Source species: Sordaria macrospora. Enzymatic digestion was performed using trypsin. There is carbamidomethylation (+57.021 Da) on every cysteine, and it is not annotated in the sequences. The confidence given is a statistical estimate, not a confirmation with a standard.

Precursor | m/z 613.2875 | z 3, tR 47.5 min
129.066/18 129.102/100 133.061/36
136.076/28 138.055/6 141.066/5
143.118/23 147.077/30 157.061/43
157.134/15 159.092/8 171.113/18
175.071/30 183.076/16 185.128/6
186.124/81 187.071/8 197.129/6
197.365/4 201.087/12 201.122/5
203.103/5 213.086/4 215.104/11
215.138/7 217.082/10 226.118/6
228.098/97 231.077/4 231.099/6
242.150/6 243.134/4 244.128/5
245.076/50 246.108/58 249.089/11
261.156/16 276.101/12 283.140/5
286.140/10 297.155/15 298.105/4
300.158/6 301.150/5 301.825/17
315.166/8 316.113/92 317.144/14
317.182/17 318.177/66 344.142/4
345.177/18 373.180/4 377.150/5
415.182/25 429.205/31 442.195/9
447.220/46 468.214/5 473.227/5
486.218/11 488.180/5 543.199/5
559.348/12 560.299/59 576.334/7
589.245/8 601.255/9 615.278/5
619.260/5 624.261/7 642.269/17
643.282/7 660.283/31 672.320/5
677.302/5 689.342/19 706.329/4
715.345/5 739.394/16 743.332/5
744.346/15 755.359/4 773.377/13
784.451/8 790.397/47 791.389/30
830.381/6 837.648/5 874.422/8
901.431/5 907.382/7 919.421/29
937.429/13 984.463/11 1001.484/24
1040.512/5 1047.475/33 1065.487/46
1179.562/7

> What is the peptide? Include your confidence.
SSAVDEAIGAM[Oxidation]TELEGKN
Probability: 0.99

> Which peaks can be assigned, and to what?
133.061: y1 +N, 261.156: y2 +K, 318.177: y3 +G, 447.220: y4 +E, 560.299: y5 +L, 689.342: y6 +E, 790.397: y7 +T, 937.429: y8 +M[Oxidation], 1065.487: y10 +GA, 175.071: b2 +SS, 246.108: b3 +A, 345.177: b4 +V, 589.245: b6 +DE, 660.283: b7 +A, 830.381: b9 +IG, 901.431: b10 +A, 244.128: y2-NH3, 301.150: y3-NH3, 429.205: y4-H2O, 672.320: y6-NH3, 919.421: y8-H2O, 1001.484: y10-CH4SO, 1047.475: y10-H2O, 157.061: b2-H2O, 228.098: b3-H2O, 442.195: b5-H2O, 642.269: b7-H2O, 755.359: b8-H2O, 984.463: b11-CH4SO, 147.077: a2, 317.182: a4, 129.066: internal-GA, 143.118: internal-AV-CO, 157.134: internal-AI-CO, 171.113: internal-AV, 183.076: internal-EA-H2O, 185.128: internal-AI, 186.124: internal-GK, 187.071: internal-EG, 201.087: internal-EA, 203.103: internal-TE-CO, 213.086: internal-TE-H2O, 215.104: internal-VD, 215.138: internal-EL-CO, 217.082: internal-DE-CO, 231.099: internal-TE, 242.150: internal-AIG, 243.134: internal-EL, 245.076: internal-DE, 249.089: internal-M[Oxidation]T, 276.101: internal-GAM[Oxidation], 286.140: internal-AVD, 297.155: internal-EGK-H2O, 298.105: internal-DEA-H2O, 300.158: internal-LEG, 315.166: internal-EGK, 316.113: internal-DEA, 344.142: internal-VDE, 377.150: internal-GAM[Oxidation]T, 415.182: internal-AVDE, 473.227: internal-TELE

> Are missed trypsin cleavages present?
1 left uncut: after K17.

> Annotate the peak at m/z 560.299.
Assignment for m/z 560.299: y5, i.e. the last 5 residues (LEGKN), charge 1+.

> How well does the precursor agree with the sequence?
Calc. m/z 613.2877, error -0.2 ppm.